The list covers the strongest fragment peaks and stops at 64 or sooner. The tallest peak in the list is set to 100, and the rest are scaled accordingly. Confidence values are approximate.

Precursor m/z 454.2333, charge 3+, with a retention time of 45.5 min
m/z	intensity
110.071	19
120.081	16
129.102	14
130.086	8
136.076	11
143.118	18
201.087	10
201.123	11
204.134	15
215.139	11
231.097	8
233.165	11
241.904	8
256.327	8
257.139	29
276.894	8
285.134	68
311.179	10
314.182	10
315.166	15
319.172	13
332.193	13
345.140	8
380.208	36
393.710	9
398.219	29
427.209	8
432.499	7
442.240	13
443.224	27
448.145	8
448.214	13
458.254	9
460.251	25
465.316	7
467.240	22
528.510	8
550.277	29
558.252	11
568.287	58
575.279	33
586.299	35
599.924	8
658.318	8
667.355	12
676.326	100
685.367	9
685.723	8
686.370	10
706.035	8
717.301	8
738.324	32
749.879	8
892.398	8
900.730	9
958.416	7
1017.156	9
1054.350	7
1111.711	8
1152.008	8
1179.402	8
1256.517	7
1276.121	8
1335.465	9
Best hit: HFLSTVTDQQGK, 99%
Calculated mass: 1359.6783 Da
Explained intensity: 64%
Backbone bonds with an ion: 8 of 11
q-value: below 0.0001
Order taken from the database: H1-F2, S4-T5, G11-K12
What each peak is: y6 = 676.326, b2 = 285.134, b5-H2O = 568.287, b3-H2O = 380.208, b5 = 586.299, y5 = 575.279, b3 = 398.219, a2 = 257.139, y4-NH3 = 443.224, y4 = 460.251, b4-H2O = 467.240, immonium H = 110.071, immonium F = 120.081, y2 = 204.134, y3-NH3 = 315.166, y1-H2O = 129.102, y4-H2O = 442.240, y3 = 332.193, b6-H2O = 667.355, int(LS) = 201.123, y5-NH3 = 558.252, y3-H2O = 314.182, b6 = 685.367, b7^2 = 393.710, y1-NH3 = 130.086, int(TDQ) = 345.140, y6-H2O = 658.318

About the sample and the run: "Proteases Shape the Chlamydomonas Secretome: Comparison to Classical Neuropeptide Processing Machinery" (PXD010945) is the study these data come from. Species of origin: Chlamydomonas reinhardtii. Sample details: material: soluble secretome of mating gametes; extract: SDS-PAGE gel slice, tryptic digest. The digest was prepared with trypsin. For these measurements the instrument was Orbitrap Fusion.